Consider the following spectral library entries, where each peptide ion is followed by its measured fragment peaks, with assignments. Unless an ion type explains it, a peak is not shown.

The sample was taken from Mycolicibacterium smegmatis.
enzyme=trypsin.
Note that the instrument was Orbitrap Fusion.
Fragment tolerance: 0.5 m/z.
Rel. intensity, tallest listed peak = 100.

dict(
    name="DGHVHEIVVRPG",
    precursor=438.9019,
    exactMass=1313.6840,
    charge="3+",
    mz=[173.17, 310.13, 329.19, 338.22, 409.21, 428.27, 453.76, 527.33, 528.36, 546.30, 640.45, 675.32, 769.53],
    relInt=[44, 48, 22, 26, 30, 55, 12, 100, 16, 29, 42, 17, 15],
    ann=["y2+ or b2+", "b3+", "y3+", "b6++", "b4+", "y4+", "y8++", "y5+", "y5+ isotope", "b5+", "y6+", "b6+", "y7+"]
)
Confidence: 0.99

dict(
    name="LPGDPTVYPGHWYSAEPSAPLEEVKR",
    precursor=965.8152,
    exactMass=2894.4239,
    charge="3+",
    mz=[136.12, 159.05, 175.17, 211.19, 383.15, 435.92, 452.19, 563.60, 568.20, 660.96, 773.43, 870.48, 871.46, 928.43, 1109.51, 1125.71, 1126.67, 1134.58, 1254.66, 1325.66],
    relInt=[18, 46, 36, 19, 68, 16, 23, 41, 35, 35, 20, 44, 18, 19, 24, 100, 88, 31, 25, 18],
    ann=["Imm-Y", "Imm-W", "y1+", "b2+", "b4+", "y7++", "a5+", "y10++", "b11++", "b12++", "y6+", "y7+", "y7+ isotope", "y25+++", "b21-H2O++", "y10+", "y10+ isotope", "b11+", "y11+", "y12+"]
)
Confidence: 0.99

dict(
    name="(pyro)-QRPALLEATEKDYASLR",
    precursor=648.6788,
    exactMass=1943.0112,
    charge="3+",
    mz=[136.13, 158.11, 175.11, 183.18, 240.15, 268.05, 385.31, 446.28, 549.32, 609.47, 610.43, 643.01, 662.40, 724.41, 725.35, 791.39, 792.38, 852.53, 853.50, 862.43, 963.50, 1082.48, 1092.71],
    relInt=[26, 24, 52, 25, 33, 24, 21, 22, 49, 83, 23, 65, 41, 100, 48, 62, 26, 46, 20, 34, 22, 23, 26],
    ann=["Imm-Y", "y1-NH3+", "y1+", "b3++", "a2+", "b2+", "y10+++", "y4+", "b5+", "y5+", "y5+ isotope", "p-H2O+++", "b6+", "y6+", "y6+ isotope", "b7+", "b7+ isotope", "y7+", "y7+ isotope", "b8+", "b9+", "y9+", "b10+"]
)
Confidence: 0.99

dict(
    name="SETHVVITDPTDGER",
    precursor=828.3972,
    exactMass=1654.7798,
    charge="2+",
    mz=[175.21, 199.11, 217.16, 300.08, 361.23, 362.21, 427.24, 437.21, 455.27, 456.11, 526.30, 536.27, 554.29, 555.21, 625.34, 653.42, 654.43, 657.31, 669.93, 674.33, 675.42, 720.43, 766.39, 789.34, 819.21, 890.40, 982.50, 983.32, 1003.53, 1004.57, 1102.57, 1103.62, 1201.62, 1202.67],
    relInt=[19, 3, 9, 3, 39, 4, 12, 15, 44, 6, 24, 7, 47, 8, 5, 25, 6, 5, 10, 100, 18, 7, 12, 8, 9, 18, 9, 4, 27, 10, 50, 16, 21, 7],
    ann=["y1+", "b2-H2O+", "b2+", "b3-H2O+", "y3+", "y3+ isotope", "a4+", "b4-H2O+", "b4+", "b4+ isotope", "a5+", "b5-H2O+", "b5+", "b5+ isotope", "a6+", "b6+", "b6+ isotope", "y6-NH3+", "y12++", "y6+", "y6+ isotope", "y13++", "b7+", "y7+", "p-H2O++", "y8+", "b9+", "b9+ isotope", "y9+", "y9+ isotope", "y10+", "y10+ isotope", "y11+", "y11+ isotope"]
)
Confidence: 0.99